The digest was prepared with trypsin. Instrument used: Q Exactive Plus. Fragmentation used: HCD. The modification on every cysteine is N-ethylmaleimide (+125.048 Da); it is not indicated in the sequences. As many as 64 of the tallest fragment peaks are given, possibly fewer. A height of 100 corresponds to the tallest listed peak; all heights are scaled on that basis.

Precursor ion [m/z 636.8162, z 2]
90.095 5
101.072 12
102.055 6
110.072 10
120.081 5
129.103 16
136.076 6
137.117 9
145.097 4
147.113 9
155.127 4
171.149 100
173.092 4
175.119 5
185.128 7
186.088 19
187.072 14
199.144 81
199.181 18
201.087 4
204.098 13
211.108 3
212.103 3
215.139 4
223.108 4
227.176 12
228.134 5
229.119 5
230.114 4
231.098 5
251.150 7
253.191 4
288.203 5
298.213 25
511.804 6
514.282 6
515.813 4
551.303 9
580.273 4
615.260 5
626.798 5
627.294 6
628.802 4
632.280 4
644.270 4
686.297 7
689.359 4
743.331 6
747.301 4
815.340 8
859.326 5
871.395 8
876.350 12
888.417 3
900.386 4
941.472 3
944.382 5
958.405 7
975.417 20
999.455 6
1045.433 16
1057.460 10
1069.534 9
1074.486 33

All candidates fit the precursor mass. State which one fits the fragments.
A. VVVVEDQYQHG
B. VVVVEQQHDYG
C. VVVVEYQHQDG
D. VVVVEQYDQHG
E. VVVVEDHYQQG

E
Count of matched b and y ions: 7 for A, 6 for B, 6 for C, 6 for D and 10 for E.

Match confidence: very strong
Identified fragments: a2 at 171.149, b2 at 199.144, y9 at 1074.486, b3 at 298.213, y8 at 975.417, y2-H2O at 186.088, y2-NH3 at 187.072, y2 at 204.098, Q immonium at 101.072, y7 at 876.350, H immonium at 110.072, y9-NH3 at 1057.460, b9 at 1069.534, E immonium at 102.055, Y immonium at 136.076, y7-NH3 at 859.326, internal VE at 229.119, y6 at 747.301, y5 at 632.280, internal VE-H2O at 211.108, b8 at 941.472